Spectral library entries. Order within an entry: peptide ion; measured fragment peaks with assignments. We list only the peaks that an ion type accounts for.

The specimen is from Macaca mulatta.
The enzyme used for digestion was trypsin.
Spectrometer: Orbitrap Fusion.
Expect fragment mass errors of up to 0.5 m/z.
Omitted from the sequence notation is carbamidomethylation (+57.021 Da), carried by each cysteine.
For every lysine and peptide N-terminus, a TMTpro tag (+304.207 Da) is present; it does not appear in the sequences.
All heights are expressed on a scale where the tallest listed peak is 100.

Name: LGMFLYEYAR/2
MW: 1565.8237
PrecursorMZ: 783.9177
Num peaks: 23
390.3 9 a1
409.2 25 y3
418.4 32 b1
475.3 9 b2
538.3 6 y4
578.4 4 a3
606.4 18 b3
701.4 14 y5
753.5 29 b4
774.9 10 parent-18^2
814.4 11 y6
866.5 41 b5
961.6 23 y7
1029.7 12 b6
1092.6 11 y8
1093.5 4 y8 13C
1149.6 100 y9
1150.6 37 y9 13C
1158.7 60 b7
1159.8 14 b7 13C
1321.8 19 b8
1392.8 23 b9
1393.8 10 b9 13C
How sure: firm